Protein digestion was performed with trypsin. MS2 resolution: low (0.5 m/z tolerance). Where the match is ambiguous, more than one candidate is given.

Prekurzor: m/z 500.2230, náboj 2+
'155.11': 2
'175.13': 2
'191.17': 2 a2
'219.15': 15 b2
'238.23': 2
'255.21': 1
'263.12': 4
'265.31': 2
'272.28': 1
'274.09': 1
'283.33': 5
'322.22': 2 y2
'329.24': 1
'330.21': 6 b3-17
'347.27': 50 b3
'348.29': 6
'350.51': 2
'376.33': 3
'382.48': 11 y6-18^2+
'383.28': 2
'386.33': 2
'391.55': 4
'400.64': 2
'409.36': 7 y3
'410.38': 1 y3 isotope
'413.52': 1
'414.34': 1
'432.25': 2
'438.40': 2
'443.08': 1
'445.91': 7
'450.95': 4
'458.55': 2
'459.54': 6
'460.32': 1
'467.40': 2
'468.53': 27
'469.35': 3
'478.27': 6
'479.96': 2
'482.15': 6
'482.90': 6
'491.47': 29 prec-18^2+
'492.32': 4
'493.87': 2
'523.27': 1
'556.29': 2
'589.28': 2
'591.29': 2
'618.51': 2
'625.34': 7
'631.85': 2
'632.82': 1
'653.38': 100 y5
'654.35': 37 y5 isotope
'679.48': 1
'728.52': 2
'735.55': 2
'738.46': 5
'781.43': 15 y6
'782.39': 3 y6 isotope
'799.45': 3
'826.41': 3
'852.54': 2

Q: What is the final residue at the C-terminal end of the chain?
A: Arginine (R)

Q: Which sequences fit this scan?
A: {"M(+15.99)AQPFSM(+15.99)R": "99%"}

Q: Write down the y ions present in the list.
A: y2, y3, y5 and y6.

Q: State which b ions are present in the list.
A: b2 and b3.